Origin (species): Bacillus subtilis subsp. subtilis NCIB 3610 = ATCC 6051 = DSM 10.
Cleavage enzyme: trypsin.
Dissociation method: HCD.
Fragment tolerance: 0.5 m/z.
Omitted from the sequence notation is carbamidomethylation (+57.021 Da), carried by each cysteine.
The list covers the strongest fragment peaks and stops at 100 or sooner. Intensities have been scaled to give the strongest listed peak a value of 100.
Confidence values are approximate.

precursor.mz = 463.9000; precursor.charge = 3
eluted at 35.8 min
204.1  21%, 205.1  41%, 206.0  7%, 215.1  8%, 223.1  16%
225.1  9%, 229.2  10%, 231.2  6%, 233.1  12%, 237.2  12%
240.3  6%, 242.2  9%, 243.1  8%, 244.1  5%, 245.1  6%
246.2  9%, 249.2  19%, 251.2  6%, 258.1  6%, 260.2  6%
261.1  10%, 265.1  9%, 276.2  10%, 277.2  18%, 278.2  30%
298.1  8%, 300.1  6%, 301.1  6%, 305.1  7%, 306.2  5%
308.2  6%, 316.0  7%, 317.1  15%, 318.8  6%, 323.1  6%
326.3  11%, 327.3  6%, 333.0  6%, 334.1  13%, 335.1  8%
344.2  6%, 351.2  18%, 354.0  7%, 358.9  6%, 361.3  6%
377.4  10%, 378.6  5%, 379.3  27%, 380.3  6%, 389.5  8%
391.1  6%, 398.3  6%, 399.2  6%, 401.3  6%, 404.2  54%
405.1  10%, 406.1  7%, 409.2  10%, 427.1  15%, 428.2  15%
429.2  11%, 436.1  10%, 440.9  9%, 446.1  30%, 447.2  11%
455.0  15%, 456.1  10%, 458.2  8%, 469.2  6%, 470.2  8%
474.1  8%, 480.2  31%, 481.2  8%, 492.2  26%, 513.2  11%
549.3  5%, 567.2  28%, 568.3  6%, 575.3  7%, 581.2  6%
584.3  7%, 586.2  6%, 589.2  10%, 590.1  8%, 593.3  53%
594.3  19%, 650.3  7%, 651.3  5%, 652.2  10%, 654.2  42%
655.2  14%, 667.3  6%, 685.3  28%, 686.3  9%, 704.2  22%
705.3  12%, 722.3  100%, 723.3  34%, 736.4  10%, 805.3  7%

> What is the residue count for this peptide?
The peptide has 12 residues.

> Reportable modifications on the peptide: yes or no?
No, none.

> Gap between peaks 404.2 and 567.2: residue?
The gap is 163.0, which matches tyrosine (Y), residue mass 163.1.

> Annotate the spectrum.
246.2 → y2
258.1 → b2-H2O
276.2 → b2
300.1 → y3-NH3
317.1 → y3
404.2 → y4
405.1 → y4+i
492.2 → b4
567.2 → y5
568.3 → y5+i
589.2 → b5
654.2 → y6
655.2 → y6+i
736.4 → b6

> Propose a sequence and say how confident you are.
KFTDPFSYSAAR (prob. 99%)